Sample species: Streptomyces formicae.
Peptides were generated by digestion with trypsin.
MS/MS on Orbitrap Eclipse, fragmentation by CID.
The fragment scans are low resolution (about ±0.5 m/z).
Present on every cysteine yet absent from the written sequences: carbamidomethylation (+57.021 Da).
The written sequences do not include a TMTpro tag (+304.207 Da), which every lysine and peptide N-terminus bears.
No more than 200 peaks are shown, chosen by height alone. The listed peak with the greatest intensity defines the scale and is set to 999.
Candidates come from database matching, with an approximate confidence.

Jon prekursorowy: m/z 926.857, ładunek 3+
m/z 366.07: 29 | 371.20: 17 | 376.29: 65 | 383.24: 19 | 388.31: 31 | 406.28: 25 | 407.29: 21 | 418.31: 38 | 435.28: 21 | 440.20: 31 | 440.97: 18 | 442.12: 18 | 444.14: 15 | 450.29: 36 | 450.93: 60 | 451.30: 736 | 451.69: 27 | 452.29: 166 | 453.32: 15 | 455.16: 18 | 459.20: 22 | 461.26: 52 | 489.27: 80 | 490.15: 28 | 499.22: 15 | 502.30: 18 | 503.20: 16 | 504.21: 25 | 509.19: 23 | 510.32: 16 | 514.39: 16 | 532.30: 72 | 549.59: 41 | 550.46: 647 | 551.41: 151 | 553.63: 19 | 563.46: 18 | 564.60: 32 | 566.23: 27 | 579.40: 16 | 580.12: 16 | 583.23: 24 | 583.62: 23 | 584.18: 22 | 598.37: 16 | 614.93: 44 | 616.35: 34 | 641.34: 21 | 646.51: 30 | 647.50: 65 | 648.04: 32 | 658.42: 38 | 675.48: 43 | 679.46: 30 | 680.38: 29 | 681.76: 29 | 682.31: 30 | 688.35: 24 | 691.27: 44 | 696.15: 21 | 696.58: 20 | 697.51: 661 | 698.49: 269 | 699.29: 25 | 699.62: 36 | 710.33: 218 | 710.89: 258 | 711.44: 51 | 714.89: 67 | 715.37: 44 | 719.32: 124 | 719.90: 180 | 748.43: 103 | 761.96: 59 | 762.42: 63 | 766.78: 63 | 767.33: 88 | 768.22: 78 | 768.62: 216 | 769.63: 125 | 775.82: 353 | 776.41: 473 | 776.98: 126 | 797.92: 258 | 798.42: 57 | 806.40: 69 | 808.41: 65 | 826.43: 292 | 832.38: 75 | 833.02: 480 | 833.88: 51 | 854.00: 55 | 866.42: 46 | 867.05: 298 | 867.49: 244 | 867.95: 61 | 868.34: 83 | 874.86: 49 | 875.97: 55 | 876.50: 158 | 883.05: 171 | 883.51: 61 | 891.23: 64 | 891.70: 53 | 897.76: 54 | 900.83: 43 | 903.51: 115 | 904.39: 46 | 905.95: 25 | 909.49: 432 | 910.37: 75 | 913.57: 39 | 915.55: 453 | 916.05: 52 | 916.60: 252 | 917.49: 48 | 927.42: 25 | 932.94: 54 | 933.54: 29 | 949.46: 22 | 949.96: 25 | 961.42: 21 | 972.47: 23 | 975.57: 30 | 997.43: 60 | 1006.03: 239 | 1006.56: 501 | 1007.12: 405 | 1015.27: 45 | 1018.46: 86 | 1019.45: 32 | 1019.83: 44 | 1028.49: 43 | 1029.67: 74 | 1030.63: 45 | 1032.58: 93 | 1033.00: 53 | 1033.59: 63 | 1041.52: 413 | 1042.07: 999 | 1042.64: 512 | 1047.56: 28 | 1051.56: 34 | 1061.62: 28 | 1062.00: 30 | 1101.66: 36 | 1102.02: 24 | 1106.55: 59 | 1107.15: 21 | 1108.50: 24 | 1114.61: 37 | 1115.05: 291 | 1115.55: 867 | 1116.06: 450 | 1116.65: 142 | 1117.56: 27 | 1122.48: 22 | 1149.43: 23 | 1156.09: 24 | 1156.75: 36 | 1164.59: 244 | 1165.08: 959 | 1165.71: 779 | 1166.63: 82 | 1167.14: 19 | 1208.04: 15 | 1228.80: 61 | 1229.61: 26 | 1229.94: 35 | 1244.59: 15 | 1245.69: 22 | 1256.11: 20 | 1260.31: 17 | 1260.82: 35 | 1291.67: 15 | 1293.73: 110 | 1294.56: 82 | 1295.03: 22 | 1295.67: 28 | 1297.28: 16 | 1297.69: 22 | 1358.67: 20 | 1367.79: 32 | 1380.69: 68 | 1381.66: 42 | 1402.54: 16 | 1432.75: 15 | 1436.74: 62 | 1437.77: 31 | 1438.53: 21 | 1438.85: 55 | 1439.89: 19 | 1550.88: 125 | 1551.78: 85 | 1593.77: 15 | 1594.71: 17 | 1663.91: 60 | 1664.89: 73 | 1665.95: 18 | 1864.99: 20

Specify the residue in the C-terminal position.
K (lysine).

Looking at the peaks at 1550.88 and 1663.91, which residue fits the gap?
The separation is 113.03, consistent with leucine or isoleucine (L/I) at residue mass 113.08.

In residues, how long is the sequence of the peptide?
Number of residues: 20.

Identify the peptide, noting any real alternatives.
- AIGEDLDFQSGILSIFAFVK: very high, 99%

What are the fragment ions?
1165.08 = b19(2+) | 1165.71 = b8 | 451.30 = y1 | 697.51 = y3 | 550.46 = y2 | 915.55 = y5 | 1116.06 = y7 | 1041.52 = b17(2+) | 775.82 = b12(2+) | 867.05 = b14-H2O(2+) | 1115.05 = b18(2+) | 698.49 = y3+i | 1006.03 = b16(2+) | 710.33 = b11-H2O(2+) | 768.62 = y4 | 551.41 = y2+i | 1550.88 = b12 | 769.63 = y4+i | 719.32 = b11(2+) | 903.51 = b6 | 1293.73 = b9 | 1032.58 = b17-H2O(2+) | 1018.46 = b7 | 1551.78 = b12+i | 1294.56 = b9+i | 1166.63 = b8+i | 489.27 = b2 | 1664.89 = b13+i | 1380.69 = b10 | 376.29 = b1 | 1228.80 = y8 | 1663.91 = b13 | 904.39 = b6+i | 675.48 = b4 | 1381.66 = b10+i | 1019.45 = b7+i | 490.15 = b2+i | 1229.61 = y8+i

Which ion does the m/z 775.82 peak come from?
The ion observed at m/z 775.82 is b12(2+). It represents the first 12 residues (AIGEDLDFQSGI), charge 2+.

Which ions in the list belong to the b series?
b1, b2, b4, b6, b7, b8, b9, b10, b11, b12, b13, b16, b17, b18 and b19.